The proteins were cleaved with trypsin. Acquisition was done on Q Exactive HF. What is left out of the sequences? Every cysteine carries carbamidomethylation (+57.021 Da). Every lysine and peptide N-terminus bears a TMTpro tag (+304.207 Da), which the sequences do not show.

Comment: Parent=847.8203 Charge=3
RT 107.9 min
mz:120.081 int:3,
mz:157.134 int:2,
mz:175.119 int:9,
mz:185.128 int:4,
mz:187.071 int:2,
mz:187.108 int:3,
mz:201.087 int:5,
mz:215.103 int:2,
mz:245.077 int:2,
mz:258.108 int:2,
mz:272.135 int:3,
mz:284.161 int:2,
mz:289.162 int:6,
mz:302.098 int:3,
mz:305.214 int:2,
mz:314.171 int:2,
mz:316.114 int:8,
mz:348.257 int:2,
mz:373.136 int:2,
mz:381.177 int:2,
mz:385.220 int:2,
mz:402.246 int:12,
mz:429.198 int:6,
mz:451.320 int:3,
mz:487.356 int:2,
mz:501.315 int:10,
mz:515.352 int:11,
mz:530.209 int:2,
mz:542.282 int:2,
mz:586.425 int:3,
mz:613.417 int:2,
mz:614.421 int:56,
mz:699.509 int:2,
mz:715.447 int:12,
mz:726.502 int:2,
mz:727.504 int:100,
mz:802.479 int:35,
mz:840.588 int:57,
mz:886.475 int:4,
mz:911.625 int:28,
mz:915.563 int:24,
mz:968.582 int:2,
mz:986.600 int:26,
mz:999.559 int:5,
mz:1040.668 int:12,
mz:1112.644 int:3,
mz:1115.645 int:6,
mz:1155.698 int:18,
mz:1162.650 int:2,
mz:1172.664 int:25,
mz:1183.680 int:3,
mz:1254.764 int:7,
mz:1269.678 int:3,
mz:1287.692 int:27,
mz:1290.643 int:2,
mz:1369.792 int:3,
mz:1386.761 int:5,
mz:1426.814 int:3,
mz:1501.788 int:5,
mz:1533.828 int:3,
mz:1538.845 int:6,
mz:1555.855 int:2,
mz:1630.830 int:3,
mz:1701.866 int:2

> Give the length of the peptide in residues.
The peptide is 21 residues long.

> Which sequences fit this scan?
PLVIIAEDVDGEALSTLVLNR (99%)

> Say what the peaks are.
{"internal-IA-CO": 157.134, "y1": 175.119, "internal-IA": 185.128, "internal-GE": 187.071, "internal-DV-CO": 187.108, "internal-AE": 201.087, "internal-DV": 215.103, "internal-ED": 245.077, "internal-GEA": 258.108, "y2-NH3": 272.135, "y2": 289.162, "internal-DGE": 302.098, "cleaved tag": 305.214, "internal-IAE": 314.171, "internal-AED": 316.114, "internal-DGEA": 373.136, "y3-NH3": 385.220, "y3": 402.246, "internal-IAED": 429.198, "a2": 487.356, "y4": 501.315, "b2": 515.352, "a3": 586.425, "b3": 614.421, "a4": 699.509, "y6": 715.447, "b4": 727.504, "y7": 802.479, "b5": 840.588, "b6": 911.625, "y8": 915.563, "y9-H2O": 968.582, "y9": 986.600, "b7": 1040.668, "y10": 1115.645, "b8": 1155.698, "y11": 1172.664, "b9": 1254.764, "y12-H2O": 1269.678, "y12": 1287.692, "b10": 1369.792, "y13": 1386.761, "b11": 1426.814, "y14": 1501.788, "b12": 1555.855, "y15": 1630.830, "y16": 1701.866}

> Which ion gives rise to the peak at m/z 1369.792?
Identity of m/z 1369.792: b10 - the first 10 residues (PLVIIAEDVD), charge 1+.

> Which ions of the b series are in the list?
b2, b3, b4, b5, b6, b7, b8, b9, b10, b11 and b12.